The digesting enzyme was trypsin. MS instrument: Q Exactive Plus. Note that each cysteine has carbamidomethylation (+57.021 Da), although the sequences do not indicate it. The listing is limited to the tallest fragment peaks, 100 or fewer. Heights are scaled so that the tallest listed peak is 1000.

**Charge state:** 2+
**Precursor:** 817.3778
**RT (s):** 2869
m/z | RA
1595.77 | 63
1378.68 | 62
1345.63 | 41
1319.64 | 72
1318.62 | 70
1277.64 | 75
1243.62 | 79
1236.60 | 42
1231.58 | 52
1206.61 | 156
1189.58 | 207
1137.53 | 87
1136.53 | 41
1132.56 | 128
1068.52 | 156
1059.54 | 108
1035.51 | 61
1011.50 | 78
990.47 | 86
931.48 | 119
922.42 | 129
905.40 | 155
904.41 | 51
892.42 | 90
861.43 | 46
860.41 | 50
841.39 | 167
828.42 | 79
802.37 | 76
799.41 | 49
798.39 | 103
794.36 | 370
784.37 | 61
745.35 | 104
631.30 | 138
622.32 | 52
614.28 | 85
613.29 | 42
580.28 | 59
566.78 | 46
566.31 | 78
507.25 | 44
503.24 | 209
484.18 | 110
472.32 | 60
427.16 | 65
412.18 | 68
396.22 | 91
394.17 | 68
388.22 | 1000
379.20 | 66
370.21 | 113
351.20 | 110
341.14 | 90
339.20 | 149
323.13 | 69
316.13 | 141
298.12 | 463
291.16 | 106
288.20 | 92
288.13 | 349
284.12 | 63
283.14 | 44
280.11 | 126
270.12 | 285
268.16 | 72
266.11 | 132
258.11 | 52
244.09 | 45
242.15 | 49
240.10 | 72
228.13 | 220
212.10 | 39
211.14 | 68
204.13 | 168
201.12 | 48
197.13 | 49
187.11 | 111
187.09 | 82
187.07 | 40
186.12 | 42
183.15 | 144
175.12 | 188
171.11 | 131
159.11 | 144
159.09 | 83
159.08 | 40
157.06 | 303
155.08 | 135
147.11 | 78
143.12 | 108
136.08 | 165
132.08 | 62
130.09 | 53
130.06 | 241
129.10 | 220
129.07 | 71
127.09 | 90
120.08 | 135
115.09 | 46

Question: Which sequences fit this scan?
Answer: EWEGPLQYQDPSGK
Confidence: almost certain

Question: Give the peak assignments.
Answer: 127.09 is GP-CO internal, 129.10 is y1-H2O, 130.09 is y1-NH3, 136.08 is Imm-Y, 147.11 is y1, 155.08 is GP internal, 159.08 is EG-CO internal, 159.09 is Imm-W, 183.15 is PL-CO internal, 186.12 is y2-H2O, 187.07 is EG internal, 187.11 is y2-NH3, 204.13 is y2, 211.14 is PL internal, 242.15 is LQ internal, 244.09 is QD internal, 266.11 is EGP-H2O internal, 268.16 is GPL internal, 284.12 is EGP internal, 288.13 is a2, 291.16 is y3, 298.12 is b2-H2O, 316.13 is b2, 339.20 is PLQ internal, 341.14 is QDP internal, 370.21 is y4-H2O, 388.22 is y4, 396.22 is GPLQ internal, 427.16 is b3-H2O, 484.18 is b4-H2O, 503.24 is y5, 566.78 is y10(2+), 613.29 is y6-H2O, 614.28 is y6-NH3, 631.30 is y6, 745.35 is PLQYQD internal, 794.36 is y7, 904.41 is y8-H2O, 905.40 is y8-NH3, 922.42 is y8, 1035.51 is y9, 1132.56 is y10, 1189.58 is y11, 1318.62 is y12

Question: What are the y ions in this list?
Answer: y1, y2, y3, y4, y5, y6, y7, y8, y9, y10, y11 and y12.

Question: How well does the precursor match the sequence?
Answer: By calculation the m/z is 817.3783, which means an error of -0.6 ppm.